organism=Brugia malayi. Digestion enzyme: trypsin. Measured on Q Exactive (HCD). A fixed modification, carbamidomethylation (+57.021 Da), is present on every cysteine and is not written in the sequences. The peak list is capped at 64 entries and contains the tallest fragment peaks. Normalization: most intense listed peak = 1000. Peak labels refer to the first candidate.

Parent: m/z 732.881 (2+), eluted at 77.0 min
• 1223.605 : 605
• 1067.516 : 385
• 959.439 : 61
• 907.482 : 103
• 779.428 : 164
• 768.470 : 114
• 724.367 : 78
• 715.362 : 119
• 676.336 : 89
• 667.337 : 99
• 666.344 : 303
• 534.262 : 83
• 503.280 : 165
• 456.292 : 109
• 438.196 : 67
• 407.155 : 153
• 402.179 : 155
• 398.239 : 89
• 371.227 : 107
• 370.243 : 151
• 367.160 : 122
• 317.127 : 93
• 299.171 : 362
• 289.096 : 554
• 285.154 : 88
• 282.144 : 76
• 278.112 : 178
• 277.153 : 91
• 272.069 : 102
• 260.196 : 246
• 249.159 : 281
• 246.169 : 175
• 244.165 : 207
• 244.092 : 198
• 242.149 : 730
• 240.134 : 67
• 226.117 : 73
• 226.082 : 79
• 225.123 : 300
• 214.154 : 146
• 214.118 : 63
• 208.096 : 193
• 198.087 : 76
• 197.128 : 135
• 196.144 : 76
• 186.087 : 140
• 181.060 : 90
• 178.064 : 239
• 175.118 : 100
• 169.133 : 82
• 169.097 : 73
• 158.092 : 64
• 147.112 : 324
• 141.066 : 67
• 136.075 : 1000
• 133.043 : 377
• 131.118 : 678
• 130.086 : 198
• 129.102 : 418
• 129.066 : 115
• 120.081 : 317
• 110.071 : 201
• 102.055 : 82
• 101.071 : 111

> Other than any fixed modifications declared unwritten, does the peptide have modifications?
No modifications to list.

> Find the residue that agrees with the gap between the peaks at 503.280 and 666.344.
The two peaks differ by 163.064; this matches tyrosine (Y), residue mass 163.063.

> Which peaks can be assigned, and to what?
y_1 +K 147.112, y_2 +L 260.196, y_4 +NE 503.280, y_5 +Y 666.344, y_6 +I 779.428, y_7 +Q 907.482, y_8 +C 1067.516, y_8^2 534.262, y_10 +GV 1223.605, y_11^2 +Q 676.336, b_2 +LQ 242.149, b_3 +G 299.171, b_4 +V 398.239, y_1-H2O 129.102, y_1-NH3 130.086, y_3-H2O 371.227, b_2-NH3 225.123, b_3-NH3 282.144, a_2 214.154, a_4 370.243, prec-NH3^2 724.367, QG-CO internal 158.092, QG internal 186.087, NE-H2O internal 226.082, NE internal 244.092, IY-CO internal 249.159, IY internal 277.153, YN internal 278.112, QGV internal 285.154, CQ internal 289.096, GVC internal 317.127, CQI internal 402.179, YNE internal 407.155, imm(Q) 101.071, imm(E) 102.055, imm(C(cam)) 133.043, imm(Y) 136.075

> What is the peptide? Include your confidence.
LQGVCQIYNELK 99%

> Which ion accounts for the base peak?
The peak at m/z 136.075 is imm(Y): the immonium ion of tyrosine.

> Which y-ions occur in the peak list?
y1, y2, y4, y5, y6, y7, y8, y10 and y11.